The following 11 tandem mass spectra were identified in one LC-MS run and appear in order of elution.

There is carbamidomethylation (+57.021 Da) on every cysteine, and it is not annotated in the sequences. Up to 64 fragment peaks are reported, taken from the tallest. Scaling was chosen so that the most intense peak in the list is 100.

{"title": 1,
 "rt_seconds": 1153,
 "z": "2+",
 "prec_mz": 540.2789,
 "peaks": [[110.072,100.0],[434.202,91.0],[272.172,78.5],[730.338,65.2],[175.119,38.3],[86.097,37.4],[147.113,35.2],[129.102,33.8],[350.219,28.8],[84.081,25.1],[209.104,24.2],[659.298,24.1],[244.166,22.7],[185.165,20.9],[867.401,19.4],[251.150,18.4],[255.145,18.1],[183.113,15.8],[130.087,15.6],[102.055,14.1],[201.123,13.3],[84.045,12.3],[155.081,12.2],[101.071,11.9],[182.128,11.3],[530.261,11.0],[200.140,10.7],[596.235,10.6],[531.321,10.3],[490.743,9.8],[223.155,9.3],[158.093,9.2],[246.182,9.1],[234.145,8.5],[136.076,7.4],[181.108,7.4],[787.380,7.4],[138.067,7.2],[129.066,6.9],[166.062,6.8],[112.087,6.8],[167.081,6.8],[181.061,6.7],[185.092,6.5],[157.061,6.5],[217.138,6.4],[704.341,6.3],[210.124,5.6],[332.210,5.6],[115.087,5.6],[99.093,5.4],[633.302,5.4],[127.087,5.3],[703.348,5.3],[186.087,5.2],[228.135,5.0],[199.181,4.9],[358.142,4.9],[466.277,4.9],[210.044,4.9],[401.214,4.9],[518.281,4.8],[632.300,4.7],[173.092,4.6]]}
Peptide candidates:
1. VLHAEEEPR (confidence 99%)
Backbone bonds with an ion: 8 of 8
Species: Caenorhabditis elegans
Fragment ions:
110.072 → immonium H
434.202 → y7^2
272.172 → y2
730.338 → y6
175.119 → y1
86.097 → immonium L/I
350.219 → b3
209.104 → int HA
659.298 → y5
185.165 → a2
867.401 → y7
251.150 → int LH
255.145 → y2-NH3
102.055 → immonium E
84.045 → immonium E-H2O
530.261 → y4
490.743 → y8^2
223.155 → int LH-CO
158.093 → y1-NH3
181.108 → int HA-CO
112.087 → immonium R-NH3
332.210 → b3-H2O
401.214 → y3

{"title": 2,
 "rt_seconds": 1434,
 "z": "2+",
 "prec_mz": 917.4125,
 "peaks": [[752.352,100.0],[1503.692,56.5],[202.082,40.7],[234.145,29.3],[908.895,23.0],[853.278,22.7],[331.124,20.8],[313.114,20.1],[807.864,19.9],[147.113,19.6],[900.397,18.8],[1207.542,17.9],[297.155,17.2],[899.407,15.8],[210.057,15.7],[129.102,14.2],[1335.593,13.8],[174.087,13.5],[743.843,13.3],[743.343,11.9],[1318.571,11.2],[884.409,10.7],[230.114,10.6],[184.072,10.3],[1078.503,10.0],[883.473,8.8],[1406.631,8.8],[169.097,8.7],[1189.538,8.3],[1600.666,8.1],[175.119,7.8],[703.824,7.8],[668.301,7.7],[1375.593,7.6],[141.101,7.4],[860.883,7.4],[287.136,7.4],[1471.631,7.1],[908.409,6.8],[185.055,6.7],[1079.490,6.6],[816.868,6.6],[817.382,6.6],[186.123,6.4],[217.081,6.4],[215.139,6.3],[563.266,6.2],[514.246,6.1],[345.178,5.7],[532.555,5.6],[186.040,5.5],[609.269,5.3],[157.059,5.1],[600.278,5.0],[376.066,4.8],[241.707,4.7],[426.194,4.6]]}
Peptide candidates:
1. NSEPAQEEETRAEESK (confidence 99%)
Backbone bonds with an ion: 10 of 15
Species: Caenorhabditis elegans
Fragment ions:
752.352 → y13^2
1503.692 → y13
202.082 → b2
234.145 → y2
908.895 → parent-NH3^2
331.124 → b3
313.114 → b3-H2O
807.864 → y14-H2O^2
147.113 → y1
1207.542 → y10
297.155 → int PAQ
129.102 → y1-H2O
1335.593 → y11
174.087 → a2
743.843 → y13-NH3^2
743.343 → y13-H2O^2
1318.571 → y11-NH3
184.072 → b2-H2O
1078.503 → y9
1406.631 → y12
169.097 → int PA
1189.538 → y10-H2O
1600.666 → b14
703.824 → y12^2
668.301 → y11^2
141.101 → int PA-CO
1471.631 → b13
908.409 → parent-H2O^2
185.055 → b2-NH3
816.868 → y14^2
217.081 → int SE
563.266 → y5
345.178 → y3-H2O
609.269 → b6-H2O

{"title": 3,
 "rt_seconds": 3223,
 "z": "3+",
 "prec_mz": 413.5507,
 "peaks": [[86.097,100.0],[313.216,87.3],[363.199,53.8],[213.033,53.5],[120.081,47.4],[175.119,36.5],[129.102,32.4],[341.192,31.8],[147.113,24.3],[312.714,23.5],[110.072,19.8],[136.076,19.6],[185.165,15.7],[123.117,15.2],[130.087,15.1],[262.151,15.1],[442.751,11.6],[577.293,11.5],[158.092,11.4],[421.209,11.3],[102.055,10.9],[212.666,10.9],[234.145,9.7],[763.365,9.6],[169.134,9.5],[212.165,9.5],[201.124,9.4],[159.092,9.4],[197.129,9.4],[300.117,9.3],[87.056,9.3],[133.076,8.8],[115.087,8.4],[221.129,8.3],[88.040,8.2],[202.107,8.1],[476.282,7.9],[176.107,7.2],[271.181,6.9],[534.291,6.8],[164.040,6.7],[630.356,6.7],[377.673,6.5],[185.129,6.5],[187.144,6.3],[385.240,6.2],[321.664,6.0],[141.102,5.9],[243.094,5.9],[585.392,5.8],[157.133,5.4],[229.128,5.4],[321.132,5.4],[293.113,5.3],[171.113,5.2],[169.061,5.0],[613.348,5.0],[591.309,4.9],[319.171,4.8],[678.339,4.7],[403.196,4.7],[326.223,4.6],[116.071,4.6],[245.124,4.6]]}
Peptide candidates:
1. KYEINDLTSR (confidence 99%)
Backbone bonds with an ion: 7 of 9
Species: Caenorhabditis elegans
Fragment ions:
86.097 → immonium L/I
363.199 → y3
175.119 → y1
136.076 → immonium Y
262.151 → y2
158.092 → y1-NH3
421.209 → b3
102.055 → immonium E
763.365 → b6
87.056 → immonium N
88.040 → immonium D
476.282 → y4
534.291 → b4
591.309 → y5
403.196 → b3-H2O
245.124 → y2-NH3

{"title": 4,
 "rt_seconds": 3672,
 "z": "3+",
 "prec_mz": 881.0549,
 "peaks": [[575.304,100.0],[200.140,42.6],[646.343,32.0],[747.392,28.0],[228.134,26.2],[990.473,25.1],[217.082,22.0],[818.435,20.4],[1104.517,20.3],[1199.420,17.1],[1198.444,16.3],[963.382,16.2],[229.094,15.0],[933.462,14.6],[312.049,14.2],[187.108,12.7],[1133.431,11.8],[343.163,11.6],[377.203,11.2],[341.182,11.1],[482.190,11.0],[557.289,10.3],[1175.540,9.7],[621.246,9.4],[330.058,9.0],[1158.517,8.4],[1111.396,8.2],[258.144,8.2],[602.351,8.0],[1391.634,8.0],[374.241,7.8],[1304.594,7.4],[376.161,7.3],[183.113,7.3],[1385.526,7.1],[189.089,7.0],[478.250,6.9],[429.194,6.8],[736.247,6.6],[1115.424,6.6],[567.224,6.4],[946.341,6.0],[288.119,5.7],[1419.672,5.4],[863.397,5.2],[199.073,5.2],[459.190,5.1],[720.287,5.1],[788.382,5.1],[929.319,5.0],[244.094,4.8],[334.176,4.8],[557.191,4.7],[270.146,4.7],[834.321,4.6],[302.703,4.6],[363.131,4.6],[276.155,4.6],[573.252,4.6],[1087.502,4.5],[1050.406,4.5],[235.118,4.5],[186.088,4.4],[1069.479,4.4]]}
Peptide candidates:
1. NLDETM[+15.9949]NESTVSEANGDATAPTTEK (confidence 99%)
Backbone bonds with an ion: 20 of 24
Species: Caenorhabditis elegans
Fragment ions:
575.304 → y5
200.140 → a2
646.343 → y6
747.392 → y7
228.134 → b2
990.473 → y10
217.082 → int ES
818.435 → y8
1104.517 → y11
963.382 → b8
933.462 → y9
187.108 → int VS
1133.431 → b10-H2O
343.163 → b3
377.203 → y3
341.182 → int ATAP
557.289 → y5-H2O
1175.540 → y12
1158.517 → y12-NH3
258.144 → y2-H2O
1391.634 → y14
1304.594 → y13
189.089 → int ST
478.250 → y4
946.341 → b8-NH3
288.119 → int SEA
199.073 → int ES-H2O
720.287 → b6
244.094 → int NE
270.146 → int TAP
834.321 → b7
363.131 → int TM[+15.9949]N
276.155 → y2
573.252 → b5
1087.502 → y11-NH3
1050.406 → b9
186.088 → int AN

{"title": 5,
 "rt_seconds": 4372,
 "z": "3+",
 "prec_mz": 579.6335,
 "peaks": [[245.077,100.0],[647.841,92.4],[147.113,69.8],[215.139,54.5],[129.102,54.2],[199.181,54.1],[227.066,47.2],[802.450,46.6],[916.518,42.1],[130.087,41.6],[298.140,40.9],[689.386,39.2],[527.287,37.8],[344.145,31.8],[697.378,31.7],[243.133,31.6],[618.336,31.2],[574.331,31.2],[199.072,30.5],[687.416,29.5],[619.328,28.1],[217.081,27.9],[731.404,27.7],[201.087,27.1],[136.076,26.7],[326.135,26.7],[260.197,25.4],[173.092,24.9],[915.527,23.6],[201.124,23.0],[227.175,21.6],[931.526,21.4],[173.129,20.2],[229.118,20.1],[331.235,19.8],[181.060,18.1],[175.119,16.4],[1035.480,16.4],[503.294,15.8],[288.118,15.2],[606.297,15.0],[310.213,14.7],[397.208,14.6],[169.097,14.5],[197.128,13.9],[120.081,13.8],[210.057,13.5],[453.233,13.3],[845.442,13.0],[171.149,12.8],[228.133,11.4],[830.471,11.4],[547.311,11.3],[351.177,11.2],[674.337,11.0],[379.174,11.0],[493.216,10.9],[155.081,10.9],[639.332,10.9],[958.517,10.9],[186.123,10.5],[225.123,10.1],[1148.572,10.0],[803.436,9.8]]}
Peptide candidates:
1. EDVVGPSHNIAASEALK (confidence 99%)
Backbone bonds with an ion: 11 of 16
Species: Caenorhabditis elegans
Fragment ions:
245.077 → b2
647.841 → y13^2
147.113 → y1
129.102 → y1-H2O
227.066 → b2-H2O
916.518 → y9
130.087 → y1-NH3
689.386 → y7
527.287 → y10^2
344.145 → b3
697.378 → y14^2
619.328 → y12^2
217.081 → a2
201.087 → int EA
326.135 → b3-H2O
260.197 → y2
173.092 → int EA-CO
331.235 → y3
288.118 → int ASE
228.133 → int NI
547.311 → y5
379.174 → int GPSH
155.081 → int GP
639.332 → y13-NH3^2

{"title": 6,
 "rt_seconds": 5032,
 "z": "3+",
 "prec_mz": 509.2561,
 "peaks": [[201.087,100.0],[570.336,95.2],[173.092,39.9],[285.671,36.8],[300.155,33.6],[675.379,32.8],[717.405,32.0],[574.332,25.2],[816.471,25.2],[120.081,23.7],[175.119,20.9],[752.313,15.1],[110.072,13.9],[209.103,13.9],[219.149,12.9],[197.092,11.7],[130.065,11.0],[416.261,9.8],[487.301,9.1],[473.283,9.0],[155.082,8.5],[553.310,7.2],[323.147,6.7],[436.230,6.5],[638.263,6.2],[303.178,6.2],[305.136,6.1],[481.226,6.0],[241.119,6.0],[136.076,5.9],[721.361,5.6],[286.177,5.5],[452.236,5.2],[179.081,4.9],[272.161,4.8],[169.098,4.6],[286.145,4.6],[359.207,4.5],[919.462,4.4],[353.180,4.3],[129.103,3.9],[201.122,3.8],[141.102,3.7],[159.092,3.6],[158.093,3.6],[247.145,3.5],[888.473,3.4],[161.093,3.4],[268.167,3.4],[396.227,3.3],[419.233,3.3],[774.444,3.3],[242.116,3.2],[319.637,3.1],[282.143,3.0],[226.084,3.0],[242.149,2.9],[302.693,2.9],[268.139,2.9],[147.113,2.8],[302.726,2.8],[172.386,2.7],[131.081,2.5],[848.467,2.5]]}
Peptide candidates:
1. HANWENVTSALQR (confidence 99%)
Backbone bonds with an ion: 10 of 12
Species: Caenorhabditis elegans
Fragment ions:
675.379 → y6
574.332 → y5
175.119 → y1
752.313 → b6
110.072 → immonium H
209.103 → b2
416.261 → y3
487.301 → y4
323.147 → b3
436.230 → y8-NH3^2
638.263 → b5
303.178 → y2
305.136 → b3-H2O
272.161 → int SAL
159.092 → immonium W
158.093 → y1-NH3
774.444 → y7
319.637 → b5^2

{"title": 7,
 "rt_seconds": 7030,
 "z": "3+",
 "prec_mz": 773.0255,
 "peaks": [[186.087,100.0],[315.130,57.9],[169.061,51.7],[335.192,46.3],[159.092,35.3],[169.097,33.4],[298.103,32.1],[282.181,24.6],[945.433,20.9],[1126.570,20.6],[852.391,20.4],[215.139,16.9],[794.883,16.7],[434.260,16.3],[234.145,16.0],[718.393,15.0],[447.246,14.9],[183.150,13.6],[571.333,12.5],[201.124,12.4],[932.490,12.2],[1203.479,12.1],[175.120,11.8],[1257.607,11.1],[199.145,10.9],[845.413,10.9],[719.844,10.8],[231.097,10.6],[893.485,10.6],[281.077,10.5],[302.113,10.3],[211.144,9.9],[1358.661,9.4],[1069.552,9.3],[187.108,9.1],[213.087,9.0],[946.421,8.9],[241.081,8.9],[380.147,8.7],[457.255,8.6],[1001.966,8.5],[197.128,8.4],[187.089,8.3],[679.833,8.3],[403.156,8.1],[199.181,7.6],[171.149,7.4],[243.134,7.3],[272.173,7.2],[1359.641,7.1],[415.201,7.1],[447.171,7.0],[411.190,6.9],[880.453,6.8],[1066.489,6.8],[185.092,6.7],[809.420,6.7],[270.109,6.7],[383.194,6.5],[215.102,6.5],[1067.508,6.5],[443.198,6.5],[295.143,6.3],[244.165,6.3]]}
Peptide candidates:
1. GQELWDTETMGHDVFHVTSK (confidence 99%)
Backbone bonds with an ion: 14 of 19
Species: Caenorhabditis elegans
Fragment ions:
186.087 → b2
315.130 → b3
169.061 → b2-NH3
335.192 → y3
159.092 → y3-H2O^2
298.103 → b3-NH3
945.433 → y16^2
1126.570 → y10
852.391 → y15^2
215.139 → int EL-CO
794.883 → y14^2
434.260 → y4
234.145 → y2
718.393 → y6
201.124 → int VT
932.490 → y8
1257.607 → y11
231.097 → int TE
302.113 → int WD
1358.661 → y12
1069.552 → y9
187.108 → int DV-CO
213.087 → int TE-H2O
1001.966 → y17^2
187.089 → b2 isotope
679.833 → y12^2
243.134 → int EL
415.201 → int LWD
447.171 → int DTET
411.190 → b4-NH3
1066.489 → y18^2
215.102 → int DV

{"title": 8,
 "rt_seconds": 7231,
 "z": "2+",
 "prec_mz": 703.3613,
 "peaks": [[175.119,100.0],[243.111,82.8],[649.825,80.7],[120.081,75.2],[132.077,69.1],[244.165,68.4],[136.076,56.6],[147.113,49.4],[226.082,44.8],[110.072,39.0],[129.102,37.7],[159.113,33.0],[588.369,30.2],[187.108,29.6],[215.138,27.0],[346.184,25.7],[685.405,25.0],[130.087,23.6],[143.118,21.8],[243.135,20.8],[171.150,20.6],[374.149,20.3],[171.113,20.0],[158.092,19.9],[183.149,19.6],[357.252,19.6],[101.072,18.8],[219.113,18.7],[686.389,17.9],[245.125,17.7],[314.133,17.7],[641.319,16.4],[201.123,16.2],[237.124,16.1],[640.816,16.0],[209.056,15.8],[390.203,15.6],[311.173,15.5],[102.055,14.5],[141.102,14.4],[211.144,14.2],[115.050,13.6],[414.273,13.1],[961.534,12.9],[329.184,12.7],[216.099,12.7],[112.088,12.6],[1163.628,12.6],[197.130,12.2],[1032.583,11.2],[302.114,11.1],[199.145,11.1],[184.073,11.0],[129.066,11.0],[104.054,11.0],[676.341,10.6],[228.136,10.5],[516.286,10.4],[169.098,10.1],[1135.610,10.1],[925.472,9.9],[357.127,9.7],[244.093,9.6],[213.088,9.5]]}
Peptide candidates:
1. NQMASQFLELPK (confidence 99%)
Backbone bonds with an ion: 6 of 11
Species: Caenorhabditis elegans
Fragment ions:
243.111 → b2
120.081 → immonium F
244.165 → y2
147.113 → y1
226.082 → b2-NH3
129.102 → y1-H2O
130.087 → y1-NH3
374.149 → b3
357.252 → y3
101.072 → immonium Q
390.203 → int FLE
102.055 → immonium E
961.534 → y8
1163.628 → y10
1032.583 → y9
104.054 → immonium M
357.127 → b3-NH3

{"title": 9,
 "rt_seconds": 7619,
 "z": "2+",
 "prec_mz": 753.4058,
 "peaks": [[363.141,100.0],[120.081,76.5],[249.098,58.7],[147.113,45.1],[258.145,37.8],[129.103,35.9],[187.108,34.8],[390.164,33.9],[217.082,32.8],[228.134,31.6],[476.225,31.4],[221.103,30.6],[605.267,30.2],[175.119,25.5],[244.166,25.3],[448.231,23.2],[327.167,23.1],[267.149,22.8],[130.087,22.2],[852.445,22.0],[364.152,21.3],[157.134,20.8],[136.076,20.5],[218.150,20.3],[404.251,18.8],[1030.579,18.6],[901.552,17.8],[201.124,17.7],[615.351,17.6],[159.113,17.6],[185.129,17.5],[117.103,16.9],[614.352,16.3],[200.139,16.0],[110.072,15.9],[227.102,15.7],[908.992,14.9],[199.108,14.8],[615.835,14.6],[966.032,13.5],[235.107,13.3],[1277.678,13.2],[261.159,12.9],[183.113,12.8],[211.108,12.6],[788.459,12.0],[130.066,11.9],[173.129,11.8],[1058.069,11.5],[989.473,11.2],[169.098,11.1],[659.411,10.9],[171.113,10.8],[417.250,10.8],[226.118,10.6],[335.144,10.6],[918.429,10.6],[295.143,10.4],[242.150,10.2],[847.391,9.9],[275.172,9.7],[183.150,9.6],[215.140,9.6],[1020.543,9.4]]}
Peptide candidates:
1. [-17.0265]-QHNLELEAALSVAK (confidence 99%)
Backbone bonds with an ion: 11 of 13
Species: Caenorhabditis elegans
Fragment ions:
363.141 → b3
249.098 → b2
147.113 → y1
258.145 → int SVA
129.103 → y1-H2O
476.225 → b4
221.103 → a2
605.267 → b5
448.231 → a4
130.087 → y1-NH3
218.150 → y2
404.251 → y4
1030.579 → y10
201.124 → y2-NH3
200.139 → y2-H2O
110.072 → immonium H
788.459 → y8
989.473 → b9
659.411 → y7
335.144 → a3
918.429 → b8
847.391 → b7

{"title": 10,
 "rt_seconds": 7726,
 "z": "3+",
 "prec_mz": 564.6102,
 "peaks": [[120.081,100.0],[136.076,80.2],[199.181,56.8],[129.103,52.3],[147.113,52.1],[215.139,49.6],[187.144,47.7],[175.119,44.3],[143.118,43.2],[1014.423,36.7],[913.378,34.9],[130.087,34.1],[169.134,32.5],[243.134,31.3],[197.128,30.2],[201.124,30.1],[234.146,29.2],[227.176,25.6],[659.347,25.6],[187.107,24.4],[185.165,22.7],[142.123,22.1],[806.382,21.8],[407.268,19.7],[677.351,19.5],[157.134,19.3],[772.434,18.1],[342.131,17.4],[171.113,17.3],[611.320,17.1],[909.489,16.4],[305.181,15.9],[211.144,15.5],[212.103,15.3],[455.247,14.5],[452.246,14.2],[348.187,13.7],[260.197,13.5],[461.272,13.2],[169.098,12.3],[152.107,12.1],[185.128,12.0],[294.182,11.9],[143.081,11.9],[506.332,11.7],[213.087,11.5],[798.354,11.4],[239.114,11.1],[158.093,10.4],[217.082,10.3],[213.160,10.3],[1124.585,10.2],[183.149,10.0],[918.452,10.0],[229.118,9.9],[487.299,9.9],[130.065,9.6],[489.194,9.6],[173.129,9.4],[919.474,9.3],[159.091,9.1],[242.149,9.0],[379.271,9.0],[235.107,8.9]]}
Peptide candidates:
1. VANPDEFLESELNSK (confidence 99%)
Backbone bonds with an ion: 8 of 14
Species: Caenorhabditis elegans
Fragment ions:
120.081 → immonium F
129.103 → y1-H2O
147.113 → y1
143.118 → a2
130.087 → y1-NH3
234.146 → y2
659.347 → y6-H2O
806.382 → y7
677.351 → y6
342.131 → int PDE
171.113 → b2
348.187 → y3
461.272 → y4
919.474 → y8
Likely interfering peptide: LILEVSQHLGDNVVR (3+, m/z 564.65): y1 175.119, b2 227.176, y4 487.299, y7 772.434, y8 909.489, y10 1124.585

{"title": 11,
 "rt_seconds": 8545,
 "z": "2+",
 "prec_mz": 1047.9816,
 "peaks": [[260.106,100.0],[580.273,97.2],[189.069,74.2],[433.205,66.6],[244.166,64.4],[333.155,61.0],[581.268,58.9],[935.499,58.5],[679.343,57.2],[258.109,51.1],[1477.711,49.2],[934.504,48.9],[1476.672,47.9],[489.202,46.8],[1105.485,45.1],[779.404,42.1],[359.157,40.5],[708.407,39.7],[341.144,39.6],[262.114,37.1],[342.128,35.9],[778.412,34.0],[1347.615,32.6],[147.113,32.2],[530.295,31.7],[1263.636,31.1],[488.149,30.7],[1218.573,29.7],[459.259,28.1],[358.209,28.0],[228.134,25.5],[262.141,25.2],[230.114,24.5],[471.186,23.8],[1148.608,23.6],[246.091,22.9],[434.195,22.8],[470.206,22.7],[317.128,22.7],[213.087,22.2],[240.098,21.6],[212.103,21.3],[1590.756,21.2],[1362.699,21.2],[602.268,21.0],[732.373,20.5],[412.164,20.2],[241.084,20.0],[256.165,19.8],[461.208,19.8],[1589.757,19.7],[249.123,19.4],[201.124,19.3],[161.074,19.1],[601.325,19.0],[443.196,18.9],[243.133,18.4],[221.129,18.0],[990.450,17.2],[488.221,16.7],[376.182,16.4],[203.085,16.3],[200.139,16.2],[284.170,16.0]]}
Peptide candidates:
1. QETFLEEIDEEMAATNPK (confidence 99%)
Backbone bonds with an ion: 14 of 17
Species: Caenorhabditis elegans
Fragment ions:
244.166 → y2
258.109 → b2
1476.672 → y13
489.202 → b4-NH3
359.157 → b3
341.144 → b3-H2O
342.128 → b3-NH3
1347.615 → y12
147.113 → y1
530.295 → y5
1218.573 → y11
459.259 → y4
358.209 → y3
230.114 → a2
240.098 → b2-H2O
1590.756 → y14 isotope
732.373 → y7
241.084 → b2-NH3
1589.757 → y14
601.325 → y6
990.450 → y9
488.221 → b4-H2O
Likely interfering peptide: GMAMNLDVDNVGVVVFGNDK (2+, m/z 1047.51): b2 189.069, b3 260.106, y2 262.141, y3 376.182, y4 433.205, y5 580.273, y6 679.343, y7 778.412, y9 934.504

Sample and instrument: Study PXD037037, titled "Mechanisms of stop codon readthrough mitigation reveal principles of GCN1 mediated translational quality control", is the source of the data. Species listed for the study: Caenorhabditis elegans and Homo sapiens. For digestion, trypsin was used. The fragmentation method was HCD, and the measurements were made on Q Exactive HF.